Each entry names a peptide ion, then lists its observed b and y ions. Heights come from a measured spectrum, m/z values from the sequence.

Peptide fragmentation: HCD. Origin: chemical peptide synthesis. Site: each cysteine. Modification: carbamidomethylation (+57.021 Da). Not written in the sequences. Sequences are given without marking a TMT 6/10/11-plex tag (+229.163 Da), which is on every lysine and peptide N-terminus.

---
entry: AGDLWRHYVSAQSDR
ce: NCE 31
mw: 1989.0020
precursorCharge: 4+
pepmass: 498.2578
masses: [175.119, 253.122, 288.640, 290.146, 301.207, 332.156, 355.865, 377.178, 410.219, 443.242, 464.764, 472.252, 473.256, 495.932, 505.237, 533.293, 538.618, 576.274, 586.340, 614.825, 663.306, 702.842, 707.875, 743.394, 762.374]
heights: [16.0, 2.0, 1.0, 2.0, 1.0, 1.0, 6.0, 21.0, 10.0, 7.0, 17.0, 10.0, 19.0, 2.0, 29.0, 100.0, 1.0, 18.0, 3.0, 54.0, 55.0, 1.0, 9.0, 6.0, 4.0]
label: ["y1", "y4++", "y5++", "y2", "b1", "y6++", "b7+++", "y3", "b8+++", "b9+++", "b6++", "b10+++", "b3", "b11+++", "y4", "b7++", "b12+++", "y5", "b4", "b8++", "y6", "y11++", "b10++", "b11++", "y7"]

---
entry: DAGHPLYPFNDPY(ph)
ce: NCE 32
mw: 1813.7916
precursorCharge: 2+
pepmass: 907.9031
masses: [345.197, 359.100, 410.729, 416.234, 473.256, 474.127, 492.261, 540.787, 588.170, 610.315, 671.343, 707.367, 728.857, 820.451, 832.291, 983.515, 995.355, 1227.636, 1341.679, 1456.706]
heights: [8.0, 100.0, 25.0, 4.0, 12.0, 13.0, 18.0, 2.0, 3.0, 100.0, 3.0, 4.0, 17.0, 25.0, 15.0, 42.0, 3.0, 2.0, 3.0, 9.0]
label: ["b1", "y2", "b6++", "b2", "b3", "y3", "b7++", "b8++", "y4", "b4", "b10++", "b5", "b11++", "b6", "y6", "b7", "y7", "b9", "b10", "b11"]

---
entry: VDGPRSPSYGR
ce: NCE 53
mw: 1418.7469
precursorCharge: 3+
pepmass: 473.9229
masses: [175.119, 232.140, 290.148, 329.239, 377.724, 395.204, 421.240, 444.266, 460.241, 482.236, 488.752, 501.287, 546.265, 579.289, 598.340, 666.321, 822.422]
heights: [56.0, 15.0, 3.0, 36.0, 11.0, 16.0, 3.0, 100.0, 2.0, 26.0, 9.0, 48.0, 1.0, 35.0, 3.0, 20.0, 1.0]
label: ["y1", "y2", "y5++", "b1", "b5++", "y3", "b6++", "b2", "y8++", "y4", "y9++", "b3", "y10++", "y5", "b4", "y6", "y7"]

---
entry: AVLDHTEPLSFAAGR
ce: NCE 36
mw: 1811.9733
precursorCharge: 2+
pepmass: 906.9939
masses: [175.119, 232.140, 301.207, 303.178, 374.215, 400.276, 498.272, 513.360, 521.283, 546.798, 593.304, 603.340, 608.315, 628.387, 646.856, 720.390, 721.399, 755.909, 756.894, 765.446, 791.427, 818.452, 866.493, 947.495, 995.536, 1048.542, 1185.601, 1205.673, 1300.628, 1413.712, 1512.781]
heights: [21.0, 6.0, 82.0, 7.0, 10.0, 64.0, 17.0, 24.0, 8.0, 7.0, 2.0, 4.0, 11.0, 100.0, 3.0, 2.0, 2.0, 5.0, 2.0, 16.0, 2.0, 71.0, 9.0, 11.0, 13.0, 17.0, 52.0, 2.0, 9.0, 8.0, 3.0]
label: ["y1", "y2", "b1", "y3", "y4", "b2", "b7++", "b3", "y5", "b8++", "y11++", "b9++", "y6", "b4", "b10++", "b11++", "y7", "b12++", "y14++", "b5", "b13++", "y8", "b6", "y9", "b7", "y10", "y11", "b9", "y12", "y13", "y14"]

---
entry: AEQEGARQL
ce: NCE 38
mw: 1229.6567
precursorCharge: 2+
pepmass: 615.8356
masses: [132.102, 260.160, 301.207, 430.250, 486.259, 544.320, 550.288, 558.308, 673.363, 687.351, 744.373, 801.421, 815.410, 930.464]
heights: [5.0, 12.0, 28.0, 41.0, 100.0, 52.0, 29.0, 34.0, 9.0, 57.0, 41.0, 30.0, 40.0, 26.0]
label: ["y1", "y2", "b1", "b2", "b7++", "y5", "b8++", "b3", "y6", "b4", "b5", "y7", "b6", "y8"]

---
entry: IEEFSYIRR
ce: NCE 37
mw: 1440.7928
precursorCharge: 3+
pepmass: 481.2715
masses: [175.119, 222.656, 304.187, 331.220, 343.254, 347.703, 421.238, 444.304, 472.297, 485.759, 550.280, 601.339, 607.367, 634.348, 694.399, 748.408, 835.440, 841.468, 970.510, 998.503, 1099.553, 1111.587]
heights: [77.0, 3.0, 7.0, 6.0, 22.0, 4.0, 32.0, 17.0, 65.0, 12.0, 17.0, 100.0, 12.0, 24.0, 12.0, 24.0, 25.0, 5.0, 7.0, 8.0, 5.0, 4.0]
label: ["y1", "y3++", "y4++", "y2", "b1", "y5++", "y6++", "y3", "b2", "y7++", "y8++", "b3", "y4", "b8++", "y5", "b4", "b5", "y6", "y7", "b6", "y8", "b7"]

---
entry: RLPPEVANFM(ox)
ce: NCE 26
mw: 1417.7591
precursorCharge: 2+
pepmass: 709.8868
masses: [166.053, 313.122, 386.271, 411.755, 427.165, 461.290, 496.808, 498.202, 499.355, 553.830, 596.408, 597.270, 627.364, 822.503, 823.365, 920.418, 921.572, 992.609, 1033.502, 1106.652, 1253.720]
heights: [33.0, 39.0, 12.0, 12.0, 8.0, 9.0, 17.0, 9.0, 27.0, 78.0, 7.0, 6.0, 100.0, 21.0, 6.0, 34.0, 22.0, 33.0, 6.0, 51.0, 16.0]
label: ["y1", "y2", "b1", "b5++", "y3", "b6++", "b7++", "y4", "b2", "b8++", "b3", "y5", "b9++", "b5", "y7", "y8", "b6", "b7", "y9", "b8", "b9"]

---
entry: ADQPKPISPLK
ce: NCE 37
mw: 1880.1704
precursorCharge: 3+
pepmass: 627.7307
masses: [293.710, 301.207, 337.226, 376.276, 416.234, 489.360, 499.805, 544.293, 548.332, 586.413, 604.874, 620.923, 641.346, 648.390, 669.450, 673.445, 696.916, 733.479, 753.458, 786.529, 790.992, 883.581, 998.604, 1208.740, 1240.839, 1295.772]
heights: [2.0, 15.0, 1.0, 37.0, 100.0, 8.0, 92.0, 40.0, 8.0, 69.0, 31.0, 6.0, 5.0, 26.0, 36.0, 57.0, 2.0, 23.0, 7.0, 7.0, 6.0, 68.0, 6.0, 2.0, 2.0, 3.0]
label: ["y3++", "b1", "y4++", "y1", "b2", "y2", "b5++", "b3", "b6++", "y3", "b7++", "y7++", "b4", "b8++", "y8++", "y4", "b9++", "y9++", "b10++", "y5", "y10++", "y6", "b5", "b7", "y7", "b8"]

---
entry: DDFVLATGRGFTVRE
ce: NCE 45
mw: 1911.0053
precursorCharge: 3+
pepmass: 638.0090
masses: [148.060, 304.162, 345.197, 403.230, 460.224, 504.278, 547.291, 602.830, 603.833, 607.292, 631.341, 651.346, 653.367, 704.875, 706.361, 708.367, 726.902, 755.399, 784.415, 804.933, 819.445, 890.482, 1048.551]
heights: [4.0, 5.0, 15.0, 4.0, 100.0, 5.0, 2.0, 3.0, 2.0, 85.0, 2.0, 3.0, 2.0, 3.0, 55.0, 14.0, 4.0, 3.0, 2.0, 1.0, 13.0, 4.0, 1.0]
label: ["y1", "y2", "b1", "y3", "b2", "y4", "y10++", "b9++", "y11++", "b3", "b10++", "y5", "y12++", "b11++", "b4", "y6", "y13++", "b12++", "y14++", "b13++", "b5", "b6", "b8"]

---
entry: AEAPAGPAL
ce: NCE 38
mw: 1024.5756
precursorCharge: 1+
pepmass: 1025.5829
masses: [203.139, 300.192, 301.207, 357.213, 428.250, 430.250, 501.287, 525.303, 596.340, 598.340, 669.377, 726.398, 894.488]
heights: [2.0, 14.0, 25.0, 10.0, 2.0, 100.0, 57.0, 14.0, 3.0, 15.0, 16.0, 13.0, 2.0]
label: ["y2", "y3", "b1", "y4", "y5", "b2", "b3", "y6", "y7", "b4", "b5", "b6", "b8"]

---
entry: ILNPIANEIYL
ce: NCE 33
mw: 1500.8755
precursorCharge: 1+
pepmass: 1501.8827
masses: [343.254, 456.338, 570.381, 667.434, 780.518, 851.555, 965.598, 1094.641, 1207.725, 1370.788]
heights: [41.0, 44.0, 100.0, 25.0, 53.0, 34.0, 23.0, 67.0, 31.0, 11.0]
label: ["b1", "b2", "b3", "b4", "b5", "b6", "b7", "b8", "b9", "b10"]